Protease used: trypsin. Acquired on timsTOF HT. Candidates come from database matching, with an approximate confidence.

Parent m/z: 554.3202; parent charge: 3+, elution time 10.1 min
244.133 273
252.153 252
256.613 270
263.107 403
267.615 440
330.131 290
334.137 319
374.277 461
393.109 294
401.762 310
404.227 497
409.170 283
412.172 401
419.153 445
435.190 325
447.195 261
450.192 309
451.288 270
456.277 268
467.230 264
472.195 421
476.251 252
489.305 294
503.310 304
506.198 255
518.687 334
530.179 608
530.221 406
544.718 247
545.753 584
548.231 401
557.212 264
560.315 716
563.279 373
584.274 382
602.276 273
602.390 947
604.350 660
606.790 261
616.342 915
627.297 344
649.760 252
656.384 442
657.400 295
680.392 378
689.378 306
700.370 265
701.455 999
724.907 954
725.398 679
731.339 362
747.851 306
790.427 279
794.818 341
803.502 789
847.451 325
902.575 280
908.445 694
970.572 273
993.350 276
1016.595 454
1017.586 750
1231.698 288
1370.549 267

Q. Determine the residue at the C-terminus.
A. It is lysine (K).

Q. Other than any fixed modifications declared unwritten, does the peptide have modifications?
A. None.

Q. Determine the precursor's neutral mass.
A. The expression (m/z − 1.00728) × 3 evaluates to 1659.939 Da.

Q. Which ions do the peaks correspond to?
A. {"374.277": "y3 +KVK", "489.305": "y4 +D", "602.390": "y5 +L", "701.455": "y6 +V", "401.762": "y7++ +T", "451.288": "y8++ +V", "1016.595": "y9 +D", "689.378": "y12++ +FDV", "724.907": "y13++ +A", "680.392": "y12-H2O++", "330.131": "int DVD"}

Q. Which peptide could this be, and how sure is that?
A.
  VLAFDVDVTVLDKVK (high, 99%)

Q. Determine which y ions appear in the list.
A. y3, y4, y5, y6, y7, y8, y9, y12 and y13.

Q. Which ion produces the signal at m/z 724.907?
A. You are looking at y13++ at m/z 724.907, which corresponds to the last 13 residues (AFDVDVTVLDKVK), charge 2+.

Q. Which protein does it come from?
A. Periplasmic binding protein/LacI transcriptional regulator (Cthe_0393, A3DCF2), residues 249 to 263.